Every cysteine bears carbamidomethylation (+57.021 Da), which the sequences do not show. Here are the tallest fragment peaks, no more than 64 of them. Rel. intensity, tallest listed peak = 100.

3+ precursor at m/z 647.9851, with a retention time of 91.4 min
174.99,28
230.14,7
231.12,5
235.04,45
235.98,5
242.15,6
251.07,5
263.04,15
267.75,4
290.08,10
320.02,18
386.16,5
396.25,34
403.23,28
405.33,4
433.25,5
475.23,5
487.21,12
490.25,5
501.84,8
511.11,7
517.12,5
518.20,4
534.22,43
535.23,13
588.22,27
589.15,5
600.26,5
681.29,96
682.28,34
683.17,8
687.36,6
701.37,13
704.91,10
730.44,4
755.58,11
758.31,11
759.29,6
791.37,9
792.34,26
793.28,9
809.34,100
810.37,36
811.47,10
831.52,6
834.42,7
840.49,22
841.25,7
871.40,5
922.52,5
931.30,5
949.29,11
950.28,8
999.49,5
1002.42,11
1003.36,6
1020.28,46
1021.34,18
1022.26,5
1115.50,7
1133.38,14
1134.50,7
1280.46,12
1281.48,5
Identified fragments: y1 +R (174.99), y2 +D (290.08), y3 +L (403.23), y5 +FM (681.29), y6 +Q (809.34), y7 +I (922.52), y11 (1280.46), y13(2+) +TK (755.58), y15(2+) +GL (840.49), b2 +DF (263.04), b3 +G (320.02), b4 +L (433.25), b8 (834.42), b9 +D (949.29), b9(2+) (475.23), b10 +A (1020.28), b11 +I (1133.38), y3-17 (386.16), y6-18 (791.37), y6-17 (792.34), y15-18(2+) (831.52), b7-18 (701.37), b9-18 (931.30), b10-18 (1002.42), b10-18(2+) (501.84), b11-18 (1115.50), a2 (235.04), y4 or b5 (534.22), y12(2+) or b13(2+) (704.91), y5 iso1 (682.28), y6-17 iso1 (793.28), y6 iso1 (810.37), b9 iso1 (950.28), b10 iso1 (1021.34), b11 iso1 (1134.50), y11 iso1 (1281.48)
Ranked matches:
- DFGLTKGDDAIQFMLDR (confidence 0.99)
Chemical formula: C85H132N22O28S
Calculated monoisotopic mass: 1940.9302 Da
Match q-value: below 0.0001
Protein: Copper amine oxidase domain protein (HMPREF0389_01546, D6GTV7)
Precursor neutral mass: 1940.933 Da
Residues whose order the peaks leave open: D1-F2, T5-K6, G7-D8, F13-M14

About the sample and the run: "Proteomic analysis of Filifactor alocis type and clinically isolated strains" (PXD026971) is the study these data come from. The sample was sourced from Filifactor alocis. Experimental condition: material: cells; medium: fastidious anaerobe agar; time: 3 days; extract: tryptic digest (PreOmics iST). Proteins were digested with trypsin. Instrument: Orbitrap Fusion (fragmentation by HCD). Fragment masses are of low resolution, good to about 0.5 m/z.